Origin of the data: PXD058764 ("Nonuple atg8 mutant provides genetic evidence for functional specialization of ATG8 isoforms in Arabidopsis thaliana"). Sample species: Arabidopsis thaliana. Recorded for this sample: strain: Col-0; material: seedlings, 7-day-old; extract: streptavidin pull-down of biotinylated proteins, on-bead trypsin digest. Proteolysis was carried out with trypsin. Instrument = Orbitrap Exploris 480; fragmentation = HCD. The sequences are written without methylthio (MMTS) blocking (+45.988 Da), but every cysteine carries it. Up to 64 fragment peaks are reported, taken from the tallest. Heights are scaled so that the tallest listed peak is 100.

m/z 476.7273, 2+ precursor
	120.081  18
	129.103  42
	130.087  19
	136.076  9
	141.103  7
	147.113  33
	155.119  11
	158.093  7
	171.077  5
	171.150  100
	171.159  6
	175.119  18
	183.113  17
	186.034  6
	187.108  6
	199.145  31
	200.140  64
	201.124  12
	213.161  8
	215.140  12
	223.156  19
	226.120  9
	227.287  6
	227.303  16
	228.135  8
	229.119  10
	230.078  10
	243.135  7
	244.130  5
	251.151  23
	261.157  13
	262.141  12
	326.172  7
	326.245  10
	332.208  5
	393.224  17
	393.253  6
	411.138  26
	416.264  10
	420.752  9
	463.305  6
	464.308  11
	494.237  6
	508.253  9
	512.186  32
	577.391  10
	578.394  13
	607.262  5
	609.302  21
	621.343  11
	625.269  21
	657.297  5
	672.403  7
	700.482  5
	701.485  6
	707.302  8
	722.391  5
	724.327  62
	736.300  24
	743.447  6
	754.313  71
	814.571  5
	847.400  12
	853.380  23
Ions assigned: y1 147.113, y2 262.141, y3 411.138, y4 512.186, y5 625.269, y6 754.313, y7 853.380, b2 199.145, y1-H2O 129.103, y1-NH3 130.087, y2-H2O 244.130, y5-H2O 607.262, y6-H2O 736.300, a2 171.150
Hits:
- VVELTCDK, confident
PTMs: only the fixed ones | Theoretical neutral mass: 951.4405 Da | Error: -0.5 ppm | Explained intensity: 43% | Backbone bonds with an ion: 7 of 7